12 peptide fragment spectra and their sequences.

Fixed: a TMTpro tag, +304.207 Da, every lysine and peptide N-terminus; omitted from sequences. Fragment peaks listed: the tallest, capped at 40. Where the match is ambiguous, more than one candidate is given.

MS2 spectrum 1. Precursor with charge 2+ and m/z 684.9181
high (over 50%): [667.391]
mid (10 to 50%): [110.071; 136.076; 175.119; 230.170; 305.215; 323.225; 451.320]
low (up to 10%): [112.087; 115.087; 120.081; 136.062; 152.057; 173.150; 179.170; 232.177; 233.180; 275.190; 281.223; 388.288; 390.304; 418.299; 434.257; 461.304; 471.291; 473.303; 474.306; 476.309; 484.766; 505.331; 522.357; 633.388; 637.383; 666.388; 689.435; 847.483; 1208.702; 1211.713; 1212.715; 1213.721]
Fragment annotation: y1 +K = 451.320, y2 +A = 522.357, y3 +D = 637.383, b1 +I = 418.299, b2 +S = 505.331, b3 +Q = 633.388, b5 +VD = 847.483, a1 = 390.304, cleaved tag = 305.215
Top candidate: ISQVDAK
ID confidence: probable
Close rivals: LSQVDAK [outside chance]

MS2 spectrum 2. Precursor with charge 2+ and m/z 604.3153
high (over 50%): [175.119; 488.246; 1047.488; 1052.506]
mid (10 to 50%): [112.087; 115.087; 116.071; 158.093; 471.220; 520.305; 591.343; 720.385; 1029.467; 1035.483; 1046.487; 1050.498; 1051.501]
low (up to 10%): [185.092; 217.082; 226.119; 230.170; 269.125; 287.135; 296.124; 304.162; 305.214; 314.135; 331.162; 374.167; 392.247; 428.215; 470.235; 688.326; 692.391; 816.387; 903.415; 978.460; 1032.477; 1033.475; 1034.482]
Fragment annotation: y1 +R = 175.119, y2 +E = 304.162, y4 +PS = 488.246, y6 +AE = 688.326, y7 +Q = 816.387, b1 +S = 392.247, b2 +Q = 520.305, b3 +A = 591.343, b4 +E = 720.385, y1-NH3 = 158.093, y2-NH3 = 287.135, y3-NH3 = 374.167, y4-H2O = 470.235, y4-NH3 = 471.220, a4 = 692.391, int(PS) = 185.092, int(SE) = 217.082, int(EPS-H2O) = 296.124, int(EPS) = 314.135, imm(R-NH3) = 112.087, cleaved tag = 305.214
Top candidate: SQAEPSER
ID confidence: secure
Close rivals: n/a

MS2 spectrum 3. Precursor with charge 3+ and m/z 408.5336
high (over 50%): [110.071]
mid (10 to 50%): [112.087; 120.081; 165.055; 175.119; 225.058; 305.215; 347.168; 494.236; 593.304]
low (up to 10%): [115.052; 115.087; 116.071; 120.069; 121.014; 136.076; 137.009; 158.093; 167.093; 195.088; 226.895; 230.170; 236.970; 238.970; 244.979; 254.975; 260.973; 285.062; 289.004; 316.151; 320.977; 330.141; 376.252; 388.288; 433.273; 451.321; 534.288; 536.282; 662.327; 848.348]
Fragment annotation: y1 +R = 175.119, y3 +GD = 347.168, y4 +F = 494.236, y5++ +H = 316.151, y8 +GCG = 848.348, b1 +A = 376.252, b2 +G = 433.273, b3 +C = 536.282, b4 +G = 593.304, y1-NH3 = 158.093, y3-NH3 = 330.141, int(GH-CO) = 167.093, int(GH) = 195.088, imm(H) = 110.071, imm(R-NH3) = 112.087, imm(F) = 120.081, cleaved tag = 305.215
Top candidate: AGCGHFGDR
ID confidence: secure
Close rivals: n/a

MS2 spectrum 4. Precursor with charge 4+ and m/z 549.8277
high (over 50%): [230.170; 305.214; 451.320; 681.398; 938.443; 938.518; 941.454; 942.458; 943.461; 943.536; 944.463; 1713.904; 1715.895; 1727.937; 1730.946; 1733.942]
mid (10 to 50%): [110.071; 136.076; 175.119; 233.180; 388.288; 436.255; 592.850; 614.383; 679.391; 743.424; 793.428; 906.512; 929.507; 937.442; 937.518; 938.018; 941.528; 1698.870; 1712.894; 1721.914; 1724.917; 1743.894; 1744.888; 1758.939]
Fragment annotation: y1 +K = 451.320, y2 +Y = 614.383, y3 +E = 743.424, b1 +M = 436.255, b6++ = 592.850, imm(Y) = 136.076, cleaved tag = 305.214
Top candidate: MKASGTLREYK
ID confidence: probable
Close rivals: n/a

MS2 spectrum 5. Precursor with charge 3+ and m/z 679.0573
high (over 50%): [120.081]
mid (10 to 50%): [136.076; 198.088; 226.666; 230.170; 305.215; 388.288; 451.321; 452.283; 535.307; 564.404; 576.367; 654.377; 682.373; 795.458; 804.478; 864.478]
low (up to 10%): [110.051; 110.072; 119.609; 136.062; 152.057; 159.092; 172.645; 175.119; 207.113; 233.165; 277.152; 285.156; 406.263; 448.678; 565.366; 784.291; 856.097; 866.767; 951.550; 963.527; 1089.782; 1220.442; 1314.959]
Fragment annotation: y1 +K = 451.321, y2 +L = 564.404, b1 +T = 406.263, b3 +AV = 576.367, b5 +LD = 804.478, b6 +F = 951.550, imm(F) = 120.081, imm(Y) = 136.076, cleaved tag = 305.215
Top candidate: TAVLDFIEDYLK
ID confidence: secure
Close rivals: n/a

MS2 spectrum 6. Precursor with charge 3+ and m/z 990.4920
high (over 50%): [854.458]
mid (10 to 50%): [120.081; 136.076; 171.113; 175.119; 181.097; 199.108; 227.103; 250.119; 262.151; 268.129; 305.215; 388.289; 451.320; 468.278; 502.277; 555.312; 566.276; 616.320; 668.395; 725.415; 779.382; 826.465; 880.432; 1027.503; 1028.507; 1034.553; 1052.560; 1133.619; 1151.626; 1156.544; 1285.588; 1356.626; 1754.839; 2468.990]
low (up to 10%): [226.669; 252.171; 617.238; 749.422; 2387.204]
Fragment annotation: y1 +R = 175.119, y4 +PFM(ox) = 566.276, b1 +Y = 468.278, b2 +S = 555.312, b3 +I = 668.395, b4 +G = 725.415, b5 +E = 854.458, b7 +PT = 1052.560, b8 +V = 1151.626, y4-CH4SO = 502.277, y5-CH4SO = 616.320, y6-CH4SO = 779.382, y7-CH4SO = 880.432, y8-CH4SO = 1027.503, y9-CH4SO = 1156.544, y10-CH4SO = 1285.588, y11-CH4SO = 1356.626, y15-CH4SO = 1754.839, b7-H2O = 1034.553, b8-H2O = 1133.619, a5 = 826.465, int(IG) = 171.113, int(PT-H2O) = 181.097, int(PT) = 199.108, int(EP) = 227.103, imm(F) = 120.081, imm(Y) = 136.076, cleaved tag = 305.215
Top candidate: YSIGEPTVPSTLAEEFTYNPFM(ox)R
ID confidence: probable
Close rivals: n/a

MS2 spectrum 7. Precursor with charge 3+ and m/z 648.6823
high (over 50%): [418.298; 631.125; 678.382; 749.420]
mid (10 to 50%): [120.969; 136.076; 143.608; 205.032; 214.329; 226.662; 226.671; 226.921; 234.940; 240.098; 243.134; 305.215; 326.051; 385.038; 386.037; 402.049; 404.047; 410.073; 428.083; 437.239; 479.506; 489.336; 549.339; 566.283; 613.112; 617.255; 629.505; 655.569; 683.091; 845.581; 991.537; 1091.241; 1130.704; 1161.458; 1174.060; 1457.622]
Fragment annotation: b1 +L = 418.298, b2 +M = 549.339, b3 +E = 678.382, b4 +A = 749.420, b6 +LE = 991.537, y2-NH3 = 243.134, int(LEPP) = 437.239, int(PPLEE) = 566.283, cleaved tag = 305.215
Top candidate: LMEALEPPLEEQQI
ID confidence: probable
Close rivals: n/a

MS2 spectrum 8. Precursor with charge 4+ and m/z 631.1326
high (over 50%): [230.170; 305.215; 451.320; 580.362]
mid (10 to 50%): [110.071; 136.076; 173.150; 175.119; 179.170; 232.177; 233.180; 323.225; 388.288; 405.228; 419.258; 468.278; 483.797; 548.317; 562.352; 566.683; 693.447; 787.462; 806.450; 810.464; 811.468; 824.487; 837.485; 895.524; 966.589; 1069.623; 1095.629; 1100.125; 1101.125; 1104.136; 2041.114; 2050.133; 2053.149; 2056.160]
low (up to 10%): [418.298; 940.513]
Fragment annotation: y1 +K = 451.320, y2 +E = 580.362, y3 +I = 693.447, y4 +M = 824.487, y5 +A = 895.524, b1 +N = 419.258, b3 +KD = 966.589, b3++ = 483.797, b4 +E = 1095.629, b4++ = 548.317, b7+++ +VKA = 566.683, y2-H2O = 562.352, cleaved tag = 305.215
Top candidate: NKDEVKAMIEK
ID confidence: secure
Close rivals: n/a

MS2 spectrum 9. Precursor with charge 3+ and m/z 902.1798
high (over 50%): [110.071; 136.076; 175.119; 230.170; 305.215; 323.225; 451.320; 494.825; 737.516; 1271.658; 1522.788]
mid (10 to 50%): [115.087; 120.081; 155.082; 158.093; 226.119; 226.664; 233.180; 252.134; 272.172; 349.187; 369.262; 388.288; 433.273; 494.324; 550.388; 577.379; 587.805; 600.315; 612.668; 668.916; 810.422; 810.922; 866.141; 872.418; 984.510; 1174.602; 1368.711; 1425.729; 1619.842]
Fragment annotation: y1 +R = 175.119, y10 = 1174.602, y10++ = 587.805, y11 +P = 1271.658, y12 +P = 1368.711, y13 +G = 1425.729, y14 +P = 1522.788, y15 +P = 1619.842, y15++ = 810.422, y19++ = 984.510, b1 +K = 737.516, b1++ = 369.262, b4++ +PPG = 494.825, b8++ = 668.916, y1-NH3 = 158.093, int(PG) = 155.082, int(PQ) = 226.119, int(PPG) = 252.134, int(PPGP) = 349.187, imm(Y) = 136.076, cleaved tag = 305.215, y15++ M+1 = 810.922
Top candidate: KPPGPPPGPPPPQVVQMYGR
ID confidence: probable
Close rivals: n/a

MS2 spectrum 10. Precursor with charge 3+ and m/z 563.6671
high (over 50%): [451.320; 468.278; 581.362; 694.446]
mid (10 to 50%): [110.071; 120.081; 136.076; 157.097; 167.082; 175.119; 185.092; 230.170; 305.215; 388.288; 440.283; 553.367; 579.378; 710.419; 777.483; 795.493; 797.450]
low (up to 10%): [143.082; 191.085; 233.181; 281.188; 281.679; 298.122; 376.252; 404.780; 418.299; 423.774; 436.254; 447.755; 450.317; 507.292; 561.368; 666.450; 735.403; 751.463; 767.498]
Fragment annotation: y1 +K = 451.320, y2 +Q = 579.378, y3 +M = 710.419, y4 +S = 797.450, y5++ +P = 447.755, b1 +Y = 468.278, b2 +L = 581.362, b3 +L = 694.446, b4 +T = 795.493, y2-H2O = 561.368, y2-NH3++ = 281.679, b4-H2O = 777.483, a1 = 440.283, a2 = 553.367, a3 = 666.450, a4 = 767.498, int(PS-CO) = 157.097, int(PS-H2O) = 167.082, int(PS) = 185.092, imm(Y) = 136.076, cleaved tag = 305.215
Top candidate: YLLTPSMQK
ID confidence: secure
Close rivals: n/a

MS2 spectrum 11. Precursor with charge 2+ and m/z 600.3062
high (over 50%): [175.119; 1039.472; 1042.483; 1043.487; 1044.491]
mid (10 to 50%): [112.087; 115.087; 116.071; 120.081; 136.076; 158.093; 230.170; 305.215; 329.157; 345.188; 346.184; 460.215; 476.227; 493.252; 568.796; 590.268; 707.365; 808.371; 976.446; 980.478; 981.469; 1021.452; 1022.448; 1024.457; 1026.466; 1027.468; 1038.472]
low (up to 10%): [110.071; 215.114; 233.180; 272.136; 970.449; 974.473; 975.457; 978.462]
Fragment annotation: y1 +R = 175.119, y4 +GGG = 346.184, y5 +F = 493.252, y9 = 808.371, b5 = 707.365, y1-NH3 = 158.093, y2-NH3 = 215.114, y3-NH3 = 272.136, y4-NH3 = 329.157, y5-NH3 = 476.227, y6-NH3 = 590.268, imm(R-NH3) = 112.087, imm(F) = 120.081, cleaved tag = 305.215
Top candidate: SGSGNFGGGR
ID confidence: probable
Close rivals: n/a

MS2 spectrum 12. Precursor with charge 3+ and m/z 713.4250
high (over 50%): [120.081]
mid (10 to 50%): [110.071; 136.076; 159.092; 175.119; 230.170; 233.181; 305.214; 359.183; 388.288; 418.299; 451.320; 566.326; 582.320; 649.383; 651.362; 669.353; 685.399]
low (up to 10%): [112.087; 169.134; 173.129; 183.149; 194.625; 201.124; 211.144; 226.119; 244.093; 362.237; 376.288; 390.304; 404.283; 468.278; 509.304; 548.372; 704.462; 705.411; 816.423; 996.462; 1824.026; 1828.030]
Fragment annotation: y1 +K = 451.320, b1 +L = 418.299, b4 +ESA = 705.411, a1 = 390.304, imm(R-NH3) = 112.087, cleaved tag = 305.214
Top candidate: LESALTELEQLRK
ID confidence: probable
Close rivals: n/a

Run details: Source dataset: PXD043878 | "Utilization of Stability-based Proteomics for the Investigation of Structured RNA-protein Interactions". The sample under study is from Homo sapiens. Conditions of this sample: strain: LNCaP; material: nuclear lysate. enzyme=trypsin. Run on Orbitrap Exploris 480, fragmented with HCD.